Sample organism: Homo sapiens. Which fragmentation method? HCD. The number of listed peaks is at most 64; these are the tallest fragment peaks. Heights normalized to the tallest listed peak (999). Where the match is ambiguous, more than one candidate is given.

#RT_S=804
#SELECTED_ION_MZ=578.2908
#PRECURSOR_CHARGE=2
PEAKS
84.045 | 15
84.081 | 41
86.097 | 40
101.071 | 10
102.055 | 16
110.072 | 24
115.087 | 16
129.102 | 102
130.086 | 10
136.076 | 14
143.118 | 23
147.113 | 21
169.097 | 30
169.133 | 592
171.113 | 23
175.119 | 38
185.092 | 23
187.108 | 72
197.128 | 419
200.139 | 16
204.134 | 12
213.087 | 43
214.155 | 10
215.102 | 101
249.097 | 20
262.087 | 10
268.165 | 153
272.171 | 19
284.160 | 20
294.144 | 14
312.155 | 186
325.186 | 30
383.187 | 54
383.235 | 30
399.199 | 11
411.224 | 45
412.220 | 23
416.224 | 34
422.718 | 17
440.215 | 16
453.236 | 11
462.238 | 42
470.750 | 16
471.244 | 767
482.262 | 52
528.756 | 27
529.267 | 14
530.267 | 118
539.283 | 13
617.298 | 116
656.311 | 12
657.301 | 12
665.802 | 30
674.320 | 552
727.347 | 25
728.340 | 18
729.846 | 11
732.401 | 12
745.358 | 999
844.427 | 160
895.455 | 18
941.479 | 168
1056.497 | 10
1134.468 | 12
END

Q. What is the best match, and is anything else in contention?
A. VDPVAGSGGPGSR (0.99)

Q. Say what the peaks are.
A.
143.118,VA-CO internal
169.133,PV-CO internal
171.113,VA internal
175.119,y1
185.092,DP-CO internal
187.108,a2
197.128,PV internal
213.087,DP internal
215.102,b2
268.165,PVA internal
284.160,a3
294.144,b3-H2O
312.155,b3
325.186,PVAG internal
399.199,y4-NH3
411.224,b4
412.220,PVAGS internal
416.224,y4
422.718,y10++
462.238,y11-H2O++
471.244,y11++
482.262,b5
528.756,y12++
530.267,y6
539.283,b6
617.298,y7
656.311,y8-H2O
657.301,y8-NH3
674.320,y8
727.347,y9-H2O
745.358,y9
844.427,y10
941.479,y11
1056.497,y12

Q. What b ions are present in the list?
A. b2, b3, b4, b5 and b6.